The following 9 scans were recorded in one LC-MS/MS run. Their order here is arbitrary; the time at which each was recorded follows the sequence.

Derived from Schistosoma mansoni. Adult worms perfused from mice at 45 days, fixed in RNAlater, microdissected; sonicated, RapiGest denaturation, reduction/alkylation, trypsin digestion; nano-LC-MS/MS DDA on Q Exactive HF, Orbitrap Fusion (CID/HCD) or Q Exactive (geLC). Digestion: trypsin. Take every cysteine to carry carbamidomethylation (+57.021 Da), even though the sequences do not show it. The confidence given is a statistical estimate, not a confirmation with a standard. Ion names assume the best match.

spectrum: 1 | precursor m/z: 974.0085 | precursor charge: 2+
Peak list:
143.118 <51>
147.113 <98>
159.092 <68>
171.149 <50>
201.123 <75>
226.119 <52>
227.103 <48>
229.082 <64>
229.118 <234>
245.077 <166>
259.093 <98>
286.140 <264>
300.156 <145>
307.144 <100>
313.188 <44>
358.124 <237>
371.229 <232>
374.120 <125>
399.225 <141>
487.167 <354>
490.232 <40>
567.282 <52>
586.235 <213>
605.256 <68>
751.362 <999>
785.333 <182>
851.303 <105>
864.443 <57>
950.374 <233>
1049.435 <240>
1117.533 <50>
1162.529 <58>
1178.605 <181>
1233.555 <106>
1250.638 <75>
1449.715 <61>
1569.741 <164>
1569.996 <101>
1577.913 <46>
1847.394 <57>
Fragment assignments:
m/z 147.113: y(1) +K
m/z 567.282: y(5)
m/z 751.362: y(7) +PS
m/z 864.443: y(8) +L
m/z 1178.605: y(11) +NSL
m/z 1449.715: y(14) +EAA
m/z 229.118: b(2) +VE
m/z 286.140: b(3) +G
m/z 399.225: b(4) +I
m/z 201.123: a(2)
m/z 371.229: a(4)
m/z 300.156: internal-EGI
m/z 490.232: internal-PSYAA
m/z 605.256: internal-PSYAAD
Leading candidate: VEGIVEAANSLLPSYAADK
Estimated confidence: secure
Recorded at 66.9 min

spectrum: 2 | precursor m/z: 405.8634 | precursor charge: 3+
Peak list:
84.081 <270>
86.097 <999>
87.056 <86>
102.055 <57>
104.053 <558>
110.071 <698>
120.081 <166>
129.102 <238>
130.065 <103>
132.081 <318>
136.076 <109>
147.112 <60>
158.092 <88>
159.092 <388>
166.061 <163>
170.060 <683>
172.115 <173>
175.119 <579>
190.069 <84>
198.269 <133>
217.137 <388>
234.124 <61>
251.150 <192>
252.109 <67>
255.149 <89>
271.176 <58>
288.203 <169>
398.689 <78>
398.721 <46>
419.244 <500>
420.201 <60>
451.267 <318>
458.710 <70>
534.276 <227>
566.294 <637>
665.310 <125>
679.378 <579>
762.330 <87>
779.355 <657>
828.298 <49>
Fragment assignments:
m/z 175.119: y(1) +R
m/z 288.203: y(2) +I
m/z 419.244: y(3) +M
m/z 534.276: y(4) +D
m/z 665.310: y(5) +M
m/z 779.355: y(6) +N
m/z 458.710: y(7)^2 +H
m/z 158.092: y(1)-NH3
m/z 271.176: y(2)-NH3
m/z 762.330: y(6)-NH3
m/z 251.150: internal-IH
m/z 252.109: internal-HN
m/z 86.097: imm L/I
m/z 87.056: imm N
m/z 104.053: imm M
m/z 110.071: imm H
m/z 159.092: imm W
Leading candidate: WIHNMDMIR
Estimated confidence: secure
Recorded at 43.5 min

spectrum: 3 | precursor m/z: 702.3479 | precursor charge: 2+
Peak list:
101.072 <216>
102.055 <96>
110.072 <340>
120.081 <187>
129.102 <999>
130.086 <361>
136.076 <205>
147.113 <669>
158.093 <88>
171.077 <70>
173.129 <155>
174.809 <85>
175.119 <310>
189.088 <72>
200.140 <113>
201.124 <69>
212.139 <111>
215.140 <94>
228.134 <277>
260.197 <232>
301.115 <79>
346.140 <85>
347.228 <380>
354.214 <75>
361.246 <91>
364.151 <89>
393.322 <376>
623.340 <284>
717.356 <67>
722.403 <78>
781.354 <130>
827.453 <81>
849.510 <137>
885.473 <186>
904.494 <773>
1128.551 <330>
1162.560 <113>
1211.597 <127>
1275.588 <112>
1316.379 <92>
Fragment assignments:
m/z 147.113: y(1) +K
m/z 260.197: y(2) +L
m/z 347.228: y(3) +S
m/z 623.340: y(5) +FE
m/z 722.403: y(6) +V
m/z 885.473: y(7) +Y
m/z 1128.551: y(9) +DQ
m/z 1275.588: y(10) +M[Oxidation]
m/z 781.354: b(6)
m/z 129.102: y(1)-H2O
m/z 130.086: y(1)-NH3
m/z 1211.597: y(10)-CH4SO
m/z 212.139: b(2)-CH4SO
m/z 717.356: b(6)-CH4SO
m/z 346.140: internal-FES-H2O
m/z 364.151: internal-FES
m/z 101.072: imm Q
m/z 102.055: imm E
m/z 120.081: imm F
m/z 136.076: imm Y
Leading candidate: KM[Oxidation]DQYVFESLK
Estimated confidence: secure
Recorded at 40.4 min

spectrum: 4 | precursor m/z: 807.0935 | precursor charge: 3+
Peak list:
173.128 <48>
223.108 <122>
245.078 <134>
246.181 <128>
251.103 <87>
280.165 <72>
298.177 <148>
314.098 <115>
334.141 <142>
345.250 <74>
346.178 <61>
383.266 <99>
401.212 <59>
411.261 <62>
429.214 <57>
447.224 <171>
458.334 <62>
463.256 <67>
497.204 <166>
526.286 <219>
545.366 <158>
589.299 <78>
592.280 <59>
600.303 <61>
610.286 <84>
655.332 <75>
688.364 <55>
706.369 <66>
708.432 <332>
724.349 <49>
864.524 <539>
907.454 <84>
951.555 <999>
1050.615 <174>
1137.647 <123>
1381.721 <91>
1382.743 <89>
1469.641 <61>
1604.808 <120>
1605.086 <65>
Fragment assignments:
m/z 246.181: y(2) +VK
m/z 345.250: y(3) +V
m/z 173.128: y(3)^2
m/z 458.334: y(4) +L
m/z 545.366: y(5) +S
m/z 708.432: y(6) +Y
m/z 864.524: y(8) +GV
m/z 951.555: y(9) +S
m/z 1050.615: y(10) +V
m/z 1137.647: y(11) +S
m/z 1381.721: y(13) +DE
m/z 251.103: b(2) +YS
m/z 497.204: b(4)-H2O
m/z 610.286: b(5)-H2O
m/z 907.454: b(8)-H2O
m/z 223.108: a(2)
m/z 245.078: internal-DE
m/z 280.165: internal-LPS-H2O
m/z 298.177: internal-LPS
m/z 411.261: internal-LPSL
m/z 463.256: internal-VYSL
m/z 526.286: internal-PSLID
m/z 655.332: internal-PSLIDE
Leading candidate: YSYTLPSLIDESVSGVYSLVVK
Estimated confidence: secure
Recorded at 90.9 min

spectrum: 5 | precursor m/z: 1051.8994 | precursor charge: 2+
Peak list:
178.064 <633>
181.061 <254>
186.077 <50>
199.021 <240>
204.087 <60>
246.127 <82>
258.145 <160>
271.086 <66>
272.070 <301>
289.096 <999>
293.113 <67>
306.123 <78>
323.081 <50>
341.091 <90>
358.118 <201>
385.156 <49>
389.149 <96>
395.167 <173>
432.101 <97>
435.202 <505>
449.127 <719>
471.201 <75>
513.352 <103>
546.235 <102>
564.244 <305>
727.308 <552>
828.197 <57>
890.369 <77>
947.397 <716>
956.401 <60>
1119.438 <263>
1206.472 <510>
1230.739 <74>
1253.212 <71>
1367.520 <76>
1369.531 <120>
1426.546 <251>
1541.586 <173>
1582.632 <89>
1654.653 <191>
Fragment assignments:
m/z 435.202: y(3) +CQK
m/z 564.244: y(4) +E
m/z 727.308: y(5) +Y
m/z 890.369: y(6) +Y
m/z 947.397: y(7) +G
m/z 1119.438: y(9) +GD
m/z 1206.472: y(10) +S
m/z 1369.531: y(11) +Y
m/z 1426.546: y(12) +G
m/z 1541.586: y(13) +D
m/z 1654.653: y(14) +L
m/z 289.096: b(2) +CQ
m/z 449.127: b(3) +C
m/z 258.145: y(2)-NH3
m/z 546.235: y(4)-H2O
m/z 271.086: b(2)-H2O
m/z 272.070: b(2)-NH3
m/z 432.101: b(3)-NH3
m/z 293.113: internal-YE
m/z 389.149: internal-CLD
Leading candidate: CQCLDGYSGDGYYECQK
Estimated confidence: secure
Recorded at 40.1 min

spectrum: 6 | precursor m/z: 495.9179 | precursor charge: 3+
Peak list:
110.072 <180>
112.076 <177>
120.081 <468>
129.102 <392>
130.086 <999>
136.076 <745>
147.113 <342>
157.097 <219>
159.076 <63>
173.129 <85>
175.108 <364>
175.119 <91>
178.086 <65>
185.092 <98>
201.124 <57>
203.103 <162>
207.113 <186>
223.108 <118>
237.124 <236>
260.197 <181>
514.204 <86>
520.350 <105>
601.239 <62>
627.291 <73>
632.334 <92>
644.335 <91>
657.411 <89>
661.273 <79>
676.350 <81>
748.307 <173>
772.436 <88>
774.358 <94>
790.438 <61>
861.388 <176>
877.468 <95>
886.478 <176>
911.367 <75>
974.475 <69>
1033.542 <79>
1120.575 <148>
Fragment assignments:
m/z 147.113: y(1) +K
m/z 260.197: y(2) +I
m/z 520.350: y(4) +FI
m/z 657.411: y(5) +H
m/z 772.436: y(6) +D
m/z 886.478: y(7) +N
m/z 1033.542: y(8) +F
m/z 1120.575: y(9) +S
m/z 203.103: b(2) +TT
m/z 129.102: y(1)-H2O
m/z 130.086: y(1)-NH3
m/z 185.092: b(2)-H2O
m/z 175.108: a(2)
m/z 514.204: internal-FNDH
m/z 110.072: imm H
m/z 120.081: imm F
m/z 136.076: imm Y
Leading candidate: TTYSFNDHFIIK
Estimated confidence: secure
Recorded at 48.8 min

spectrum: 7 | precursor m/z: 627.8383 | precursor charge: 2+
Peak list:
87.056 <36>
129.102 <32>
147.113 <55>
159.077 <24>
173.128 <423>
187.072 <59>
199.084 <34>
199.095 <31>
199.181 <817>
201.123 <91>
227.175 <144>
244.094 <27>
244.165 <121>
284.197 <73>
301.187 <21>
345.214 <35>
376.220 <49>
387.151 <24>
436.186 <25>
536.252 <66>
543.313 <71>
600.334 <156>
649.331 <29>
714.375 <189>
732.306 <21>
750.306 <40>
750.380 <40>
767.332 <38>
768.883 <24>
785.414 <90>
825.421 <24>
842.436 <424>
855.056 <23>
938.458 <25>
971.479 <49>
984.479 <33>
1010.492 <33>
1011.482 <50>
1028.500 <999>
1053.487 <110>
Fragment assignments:
m/z 147.113: y(1) +K
m/z 244.165: y(2) +P
m/z 345.214: y(3) +T
m/z 543.313: y(5) +PT
m/z 600.334: y(6) +G
m/z 714.375: y(7) +N
m/z 785.414: y(8) +A
m/z 842.436: y(9) +G
m/z 971.479: y(10) +E
m/z 1028.500: y(11) +G
m/z 227.175: b(2) +LI
m/z 284.197: b(3) +G
m/z 129.102: y(1)-H2O
m/z 1010.492: y(11)-H2O
m/z 1011.482: y(11)-NH3
m/z 199.181: a(2)
m/z 159.077: internal-GE-CO
m/z 187.072: internal-GE
m/z 244.094: internal-GEG
m/z 87.056: imm N
Leading candidate: LIGEGANGPTTPK
Estimated confidence: secure
Probable co-eluting peptide: SLDSTTLCTQK (2+), giving b(2) 201.123, y(3) 376.220, y(4) 536.252, y(5) 649.331, y(6) 750.380, y(8) 938.458, y(9) 1053.487
Recorded at 30.2 min

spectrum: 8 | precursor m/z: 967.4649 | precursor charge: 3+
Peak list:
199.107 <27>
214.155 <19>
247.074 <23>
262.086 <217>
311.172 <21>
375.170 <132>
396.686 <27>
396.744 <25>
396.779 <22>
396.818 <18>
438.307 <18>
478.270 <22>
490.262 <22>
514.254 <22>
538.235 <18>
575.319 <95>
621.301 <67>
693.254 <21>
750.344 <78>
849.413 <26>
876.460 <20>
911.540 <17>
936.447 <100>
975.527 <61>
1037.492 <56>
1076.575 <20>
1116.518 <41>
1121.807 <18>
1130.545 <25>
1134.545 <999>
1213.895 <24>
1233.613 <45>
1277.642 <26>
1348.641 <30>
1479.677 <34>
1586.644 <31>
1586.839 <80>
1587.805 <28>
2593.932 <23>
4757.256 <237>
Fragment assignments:
m/z 490.262: y(5)
m/z 621.301: y(6) +M
m/z 750.344: y(7) +E
m/z 849.413: y(8) +V
m/z 936.447: y(9) +S
m/z 1037.492: y(10) +T
m/z 1134.545: y(11) +P
m/z 1233.613: y(12) +V
m/z 1348.641: y(13) +D
m/z 1479.677: y(14) +M
m/z 262.086: b(2) +NM[Oxidation]
m/z 375.170: b(3) +I
m/z 538.235: b(4) +Y
m/z 876.460: b(7) +KPI
m/z 975.527: b(8) +V
m/z 1076.575: b(9) +T
m/z 311.172: b(3)-CH4SO
m/z 199.107: internal-PT
m/z 247.074: internal-MD
m/z 438.307: internal-KPIV
m/z 514.254: internal-PTSVE
Leading candidate: NM[Oxidation]IYKPIVTSNGSMDVPTSVEMNSAAK
Estimated confidence: secure
Recorded at 50.0 min

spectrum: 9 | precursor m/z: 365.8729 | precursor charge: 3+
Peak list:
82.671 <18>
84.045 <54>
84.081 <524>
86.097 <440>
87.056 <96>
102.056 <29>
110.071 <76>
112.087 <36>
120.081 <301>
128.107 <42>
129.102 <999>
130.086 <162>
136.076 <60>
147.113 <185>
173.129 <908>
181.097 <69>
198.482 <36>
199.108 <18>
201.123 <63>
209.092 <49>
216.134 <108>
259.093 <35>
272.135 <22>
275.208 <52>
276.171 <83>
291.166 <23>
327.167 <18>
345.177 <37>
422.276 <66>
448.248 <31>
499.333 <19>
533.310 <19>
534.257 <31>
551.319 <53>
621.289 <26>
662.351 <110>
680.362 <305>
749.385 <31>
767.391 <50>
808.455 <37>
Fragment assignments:
m/z 147.113: y(1) +K
m/z 275.208: y(2) +K
m/z 422.276: y(3) +F
m/z 551.319: y(4) +E
m/z 680.362: y(5) +E
m/z 808.455: y(6) +K
m/z 448.248: y(7)^2 +S
m/z 201.123: b(2) +SL
m/z 129.102: y(1)-H2O
m/z 130.086: y(1)-NH3
m/z 533.310: y(4)-H2O
m/z 662.351: y(5)-H2O
m/z 173.129: a(2)
m/z 216.134: internal-SK
m/z 259.093: internal-EE
m/z 276.171: internal-FK
m/z 327.167: internal-SKE-H2O
m/z 345.177: internal-SKE
m/z 534.257: internal-KEEF
m/z 84.045: imm E-H2O
m/z 84.081: imm K-NH3
m/z 86.097: imm L/I
m/z 102.056: imm E
m/z 120.081: imm F
Leading candidate: SLSKEEFKK
Estimated confidence: secure
Recorded at 18.4 min